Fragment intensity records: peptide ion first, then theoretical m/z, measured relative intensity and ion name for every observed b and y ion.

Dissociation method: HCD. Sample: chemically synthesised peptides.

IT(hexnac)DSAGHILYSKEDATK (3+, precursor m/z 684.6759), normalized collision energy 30
147.113	100	y(1)
248.160	190	y(2)
319.198	380	y(3)
434.225	210	y(4)
563.267	90	y(5)
652.846	290	y(11)++
681.357	260	y(12)++
716.875	210	y(13)++
760.391	789	y(14)++
778.394	500	y(7)
817.905	999	y(15)++
941.457	559	y(8)
1054.542	799	y(9)
1167.626	370	y(10)
1304.684	120	y(11)
1361.706	310	y(12)

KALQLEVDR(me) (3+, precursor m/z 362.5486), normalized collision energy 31
189.135	989	y(1)
200.139	70	b(2)
202.119	30	y(3)++
221.145	30	b(4)++
304.162	480	y(2)
313.223	250	b(3)
403.230	999	y(3)
441.282	210	b(4)
532.273	569	y(4)
554.366	110	b(5)
645.357	120	y(5)
683.409	10	b(6)

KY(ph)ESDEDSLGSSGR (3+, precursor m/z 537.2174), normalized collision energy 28
175.119	50	y(1)
232.140	20	y(2)
319.172	50	y(3)
406.204	120	y(4)
416.642	30	b(6)++
463.226	999	y(5)
474.155	20	b(7)++
501.174	20	b(3)
517.671	60	b(8)++
576.310	120	y(6)
588.207	20	b(4)
663.342	50	y(7)
703.233	170	b(5)
778.369	20	y(8)
832.276	100	b(6)
947.303	140	b(7)
1034.335	190	b(8)

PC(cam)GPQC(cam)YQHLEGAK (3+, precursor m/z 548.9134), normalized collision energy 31
147.113	490	y(1)
218.150	50	y(2)
258.091	490	b(2)
275.171	360	y(3)
315.112	160	b(3)
327.682	100	y(6)++
404.214	300	y(4)
517.298	340	y(5)
540.224	240	b(5)
553.258	110	y(9)++
564.721	190	b(9)++
617.288	60	y(10)++
654.357	549	y(6)
665.814	460	y(11)++
694.325	999	y(12)++
700.254	220	b(6)
714.295	140	b(12)++
774.340	669	y(13)++
782.416	220	y(7)
863.317	50	b(7)
945.479	210	y(8)
991.376	90	b(8)
1105.510	270	y(9)
1233.568	70	y(10)
1241.519	50	b(10)
1330.621	40	y(11)

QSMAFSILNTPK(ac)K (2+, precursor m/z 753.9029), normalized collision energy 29
147.113	100	y(1)
216.098	330	b(2)
317.218	100	y(2)
347.138	260	b(3)
414.271	999	y(3)
418.175	160	b(4)
515.319	280	y(4)
565.244	20	b(5)
629.362	350	y(5)
742.446	609	y(6)
855.530	340	y(7)
942.562	859	y(8)
1089.630	549	y(9)
1160.667	350	y(10)
1291.708	210	y(11)
1378.740	60	y(12)

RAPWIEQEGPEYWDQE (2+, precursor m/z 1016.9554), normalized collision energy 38
148.060	80	y(1)
228.146	360	b(2)
276.119	200	y(2)
325.198	30	b(3)
391.146	80	y(3)
505.756	20	b(8)++
511.278	350	b(4)
534.267	20	b(9)++
577.225	50	y(4)
624.362	390	b(5)
753.404	689	b(6)
821.886	40	b(13)++
881.463	300	b(7)
1010.505	559	b(8)
1067.527	539	b(9)
1164.580	40	b(10)
1293.622	999	b(11)
1456.686	200	b(12)
1757.792	110	b(14)